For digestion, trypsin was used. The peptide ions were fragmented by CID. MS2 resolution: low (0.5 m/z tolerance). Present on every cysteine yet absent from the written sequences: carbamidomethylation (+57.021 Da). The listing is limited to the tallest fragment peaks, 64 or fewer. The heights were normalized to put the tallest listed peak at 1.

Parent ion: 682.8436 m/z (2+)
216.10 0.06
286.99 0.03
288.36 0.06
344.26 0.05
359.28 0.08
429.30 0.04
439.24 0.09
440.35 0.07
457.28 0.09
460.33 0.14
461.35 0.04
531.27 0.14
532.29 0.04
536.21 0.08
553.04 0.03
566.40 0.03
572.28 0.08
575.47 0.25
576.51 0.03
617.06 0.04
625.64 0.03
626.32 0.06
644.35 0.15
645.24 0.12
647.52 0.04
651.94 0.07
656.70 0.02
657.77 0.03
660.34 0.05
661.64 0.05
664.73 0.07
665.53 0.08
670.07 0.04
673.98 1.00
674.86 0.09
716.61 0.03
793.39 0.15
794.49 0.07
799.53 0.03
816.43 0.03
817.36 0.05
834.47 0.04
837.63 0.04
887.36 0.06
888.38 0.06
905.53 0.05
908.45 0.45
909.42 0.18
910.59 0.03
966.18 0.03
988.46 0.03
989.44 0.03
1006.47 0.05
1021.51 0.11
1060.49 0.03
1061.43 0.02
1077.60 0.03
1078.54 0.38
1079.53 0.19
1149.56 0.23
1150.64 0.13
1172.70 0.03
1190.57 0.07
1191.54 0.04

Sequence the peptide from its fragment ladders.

The precursor has m/z 682.8436 and charge 2+, which gives a neutral mass of 1363.673 Da.

y series read C-terminus first; origin at water plus a proton (19.018):
y ion 359.28: +340.26 = residues not identified by this step
y ion 460.33: +101.05 = T
y ion 531.27: +70.94 = A
y ion 793.39: +262.12 = a gap, perhaps D + F, or D + M(+15.99), or M + M, or V + Y
y ion 908.45: +115.06 = D
y ion 1021.51: +113.06 = L/I
y ion 1078.54: +57.03 = G
y ion 1149.56: +71.02 = A
From the final y ion to the full peptide (MH+): 215.12 = a gap, perhaps K/Q + S, or N + T

b series, reading in from the N-terminus, initial value a proton (1.007):
b2 216.10: +215.09 = a gap, perhaps K/Q + S, or N + T
b3 286.99: +70.89 = A
b4 344.26: +57.27 = G
b5 457.28: +113.02 = L/I
b6 572.28: +115.00 = D
b8 834.47: +262.19 = a gap, perhaps D + F, or D + M(+15.99), or M + M, or V + Y
b9 905.53: +71.06 = A
b10 1006.47: +100.94 = T
b11 1077.60: +71.13 = A
b12 1190.57: +112.97 = L/I
Gap between the last b ion and the whole peptide (MH+, less water): 156.10 = R

Together the steps give {215.09}AGLD{262.19}ATALR, with each open stretch written as its mass. Leu and Ile weigh the same, so both are written L.

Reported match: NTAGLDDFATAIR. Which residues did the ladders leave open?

NT accounts for the 215.09 gap (calc. 215.091).
DF accounts for the 262.19 gap (calc. 262.095).
Calculated mass 1363.673 Da; observed 1363.673 Da.

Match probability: 0.99
Fragment annotation: b2+ (216.10); b3+ (286.99); b4+ (344.26); y3+ (359.28); a5+ (429.30); b5-H2O+ (439.24); b5+ (457.28); y4+ (460.33); y4+ isotope (461.35); y5+ (531.27); y5+ isotope (532.29); b6+ (572.28); y11++ (575.47); y6-H2O+ (660.34); prec-H2O++ (673.98); y7+ (793.39); y7+ isotope (794.49); b8-H2O+ (816.43); b8-NH3+ (817.36); b8+ (834.47); b9-H2O+ (887.36); b9-NH3+ (888.38); b9+ (905.53); y8+ (908.45); y8+ isotope (909.42); b10-H2O+ (988.46); b10+ (1006.47); y9+ (1021.51); b11+ (1077.60); y10+ (1078.54); y10+ isotope (1079.53); y11+ (1149.56); y11+ isotope (1150.64); b12-H2O+ (1172.70); b12+ (1190.57); b12+ isotope (1191.54)